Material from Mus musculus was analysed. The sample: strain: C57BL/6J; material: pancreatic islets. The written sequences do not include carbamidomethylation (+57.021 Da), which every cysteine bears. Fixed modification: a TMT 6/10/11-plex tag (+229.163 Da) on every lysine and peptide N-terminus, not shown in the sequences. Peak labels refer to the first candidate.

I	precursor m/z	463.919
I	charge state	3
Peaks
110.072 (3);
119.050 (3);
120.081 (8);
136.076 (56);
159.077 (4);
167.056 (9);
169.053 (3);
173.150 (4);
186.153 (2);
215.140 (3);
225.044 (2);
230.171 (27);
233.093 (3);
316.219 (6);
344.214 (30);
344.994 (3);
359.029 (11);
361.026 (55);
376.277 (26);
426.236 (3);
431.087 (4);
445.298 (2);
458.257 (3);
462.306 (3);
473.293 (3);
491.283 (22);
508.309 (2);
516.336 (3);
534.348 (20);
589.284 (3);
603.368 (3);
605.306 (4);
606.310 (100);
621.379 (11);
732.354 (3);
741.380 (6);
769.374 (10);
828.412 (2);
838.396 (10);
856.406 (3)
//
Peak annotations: 376.277 is y1 +K, 534.348 is y3 +AS, 621.379 is y4 +S, 344.214 is b1 +N, 491.283 is b2 +F, 606.310 is b3 +N[Deamidated], 769.374 is b4 +Y, 856.406 is b5 +S, 445.298 is y2-H2O, 516.336 is y3-H2O, 603.368 is y4-H2O, 589.284 is b3-NH3, 838.396 is b5-H2O, 316.219 is a1, 741.380 is a4, 828.412 is a5, 159.077 is SA internal, 120.081 is imm F, 136.076 is imm Y, 230.171 is whole tag
ID: NFN[Deamidated]YSASK
Chance of being right: 0.99
Chemical formula: C57[13C]8H98N12[15N]2O19; Share of listed intensity explained: 73%; Species: Mus musculus; Measured neutral mass: 1388.735 Da; Residues whose order the peaks leave open: A6-S7